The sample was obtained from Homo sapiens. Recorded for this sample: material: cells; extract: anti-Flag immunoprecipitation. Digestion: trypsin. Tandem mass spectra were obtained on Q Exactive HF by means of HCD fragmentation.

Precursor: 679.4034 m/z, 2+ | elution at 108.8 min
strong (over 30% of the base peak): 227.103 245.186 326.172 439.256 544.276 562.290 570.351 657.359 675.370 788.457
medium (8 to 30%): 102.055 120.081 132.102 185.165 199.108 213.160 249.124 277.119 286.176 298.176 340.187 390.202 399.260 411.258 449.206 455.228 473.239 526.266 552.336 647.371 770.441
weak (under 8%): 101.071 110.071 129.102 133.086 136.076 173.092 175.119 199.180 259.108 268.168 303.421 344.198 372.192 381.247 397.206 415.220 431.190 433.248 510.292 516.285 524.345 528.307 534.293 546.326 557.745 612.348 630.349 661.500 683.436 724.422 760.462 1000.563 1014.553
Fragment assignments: 326.17 int PEV, 675.37 b_6+, 227.10 int PE, 439.26 int IPEV, 657.36 b_6-H2O+, 245.19 y_2+, 562.29 b_5+, 570.35 y_5+, 544.28 b_5-H2O+, 788.46 b_7+, 277.12 b_2+, 249.12 a_2+, 399.26 int ITAL, 770.44 b_7-H2O+, 120.08 immonium F, 213.16 int VI, 473.24 b_4-H2O+, 132.10 y_1+, 286.18 int ITA, 199.11 int PE-CO, 552.34 y_5-H2O+, 390.20 b_3+, 185.17 int VI-CO, 340.19 int IPE, 102.06 a_1+, 683.44 y_6+, 173.09 int TA, 372.19 b_3-H2O+, 1014.55 b_9+, 433.25 int FITA, 259.11 b_2-H2O+, 760.46 a_7+, 534.29 a_5+, 268.17 int ITA-H2O
Assignment: EFITALIPEVIL
ID confidence: 99%
Modifications: none
Chemical formula: C66H108N12O18
Error: +1.3 ppm
Explained intensity: 79%
Backbone bonds with an ion: 8 of 11
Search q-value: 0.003
Species: Homo sapiens
Neutral mass: 1356.792 Da
Termini: one end was not made by the enzyme
Order not shown by the fragments: E1-F2, T4-A5, P8-E9